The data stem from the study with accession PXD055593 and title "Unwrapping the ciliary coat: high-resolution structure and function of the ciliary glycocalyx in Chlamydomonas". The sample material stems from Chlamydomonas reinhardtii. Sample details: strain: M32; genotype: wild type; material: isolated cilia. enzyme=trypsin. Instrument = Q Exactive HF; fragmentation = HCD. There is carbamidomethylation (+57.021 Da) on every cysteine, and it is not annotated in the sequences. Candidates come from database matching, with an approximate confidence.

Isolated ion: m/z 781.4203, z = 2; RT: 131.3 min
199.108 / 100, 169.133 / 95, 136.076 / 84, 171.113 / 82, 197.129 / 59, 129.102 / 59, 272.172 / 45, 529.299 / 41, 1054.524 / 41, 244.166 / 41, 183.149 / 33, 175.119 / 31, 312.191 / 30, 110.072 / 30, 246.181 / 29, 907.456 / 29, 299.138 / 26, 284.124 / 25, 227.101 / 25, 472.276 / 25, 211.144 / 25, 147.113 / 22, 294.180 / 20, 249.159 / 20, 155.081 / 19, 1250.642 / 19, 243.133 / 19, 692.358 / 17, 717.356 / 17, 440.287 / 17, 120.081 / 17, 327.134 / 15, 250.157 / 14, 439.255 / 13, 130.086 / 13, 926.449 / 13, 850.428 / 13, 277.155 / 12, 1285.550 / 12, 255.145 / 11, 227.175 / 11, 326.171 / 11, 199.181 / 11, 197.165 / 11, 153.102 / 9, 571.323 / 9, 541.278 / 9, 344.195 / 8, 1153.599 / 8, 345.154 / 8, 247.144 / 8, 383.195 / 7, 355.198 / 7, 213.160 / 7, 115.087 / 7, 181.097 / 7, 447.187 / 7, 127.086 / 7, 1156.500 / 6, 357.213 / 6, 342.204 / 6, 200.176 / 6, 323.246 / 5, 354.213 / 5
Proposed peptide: TPLPVFGGTYGPEVK [99%]
Calculated mass: 1560.8188 Da; Precursor error: +4.6 ppm; Matched intensity: 69%; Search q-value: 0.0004; Residues whose order the peaks leave open: T1-P2, G8-T9, P12-E13
Marked peaks: 147.113 (y1), 246.181 (y2), 472.276 (y4), 529.299 (y5), 692.358 (y6), 850.428 (y8), 907.456 (y9), 1054.524 (y10), 1153.599 (y11), 1250.642 (y12), 199.108 (b2), 312.191 (b3), 129.102 (y1-H2O), 130.086 (y1-NH3), 357.213 (y3-H2O), 181.097 (b2-H2O), 294.180 (b3-H2O), 171.113 (a2), 127.086 (int. GP-CO), 155.081 (int. GP), 169.133 (int. PV-CO), 183.149 (int. PL-CO), 197.129 (int. PV), 211.144 (int. PL), 227.101 (int. PE), 247.144 (int. VF), 284.124 (int. GPE), 326.171 (int. PEV), 344.195 (int. PVF), 383.195 (int. GPEV), 447.187 (int. YGPE), 120.081 (imm F), 136.076 (imm Y)
Further peaks fit a co-eluting peptide: KVILYYYLEDDSMHVAEPR [z=3] - 175.119 (y1), 272.172 (y2), 571.323 (y5), 926.449 (y8), 1156.500 (y10), 1285.550 (y11)